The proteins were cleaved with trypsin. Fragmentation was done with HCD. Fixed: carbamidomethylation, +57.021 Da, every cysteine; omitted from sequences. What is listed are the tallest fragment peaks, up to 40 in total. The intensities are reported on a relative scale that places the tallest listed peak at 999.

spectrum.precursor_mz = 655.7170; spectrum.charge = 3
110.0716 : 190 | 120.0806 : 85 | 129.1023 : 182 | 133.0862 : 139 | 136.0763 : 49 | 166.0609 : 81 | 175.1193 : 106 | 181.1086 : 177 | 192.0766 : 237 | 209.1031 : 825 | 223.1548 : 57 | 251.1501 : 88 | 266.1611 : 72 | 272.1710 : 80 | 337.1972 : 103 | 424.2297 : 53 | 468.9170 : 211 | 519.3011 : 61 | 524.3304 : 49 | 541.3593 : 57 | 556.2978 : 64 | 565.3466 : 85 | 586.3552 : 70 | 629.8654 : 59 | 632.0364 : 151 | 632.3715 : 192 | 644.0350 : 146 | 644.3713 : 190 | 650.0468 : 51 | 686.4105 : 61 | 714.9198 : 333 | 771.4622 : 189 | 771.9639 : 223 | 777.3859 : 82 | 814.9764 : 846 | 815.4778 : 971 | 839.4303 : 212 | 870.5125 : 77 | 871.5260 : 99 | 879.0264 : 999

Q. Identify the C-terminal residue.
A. Arginine, symbol R.

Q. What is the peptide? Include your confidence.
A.
1. AHKSIGLELQFSIPRLR: confident, 99%

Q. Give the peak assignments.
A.
- 110.0716: immonium H
- 120.0806: immonium F
- 175.1193: y1+
- 181.1086: a2+
- 209.1031: b2+
- 266.1611: internal-HK
- 337.1972: b3+
- 424.2297: b4+
- 519.3011: b5-H2O+
- 524.3304: y4-NH3+
- 541.3593: y4+
- 565.3466: y9++
- 586.3552: y15+++
- 629.8654: y10++
- 632.0364: y16+++
- 632.3715: y16+++ isotope
- 650.0468: parent-NH3+++
- 686.4105: y11++
- 714.9198: y12++
- 771.4622: y13++
- 771.9639: y13++ isotope
- 814.9764: y14++
- 815.4778: y14++ isotope
- 870.5125: y15-NH3++
- 879.0264: y15++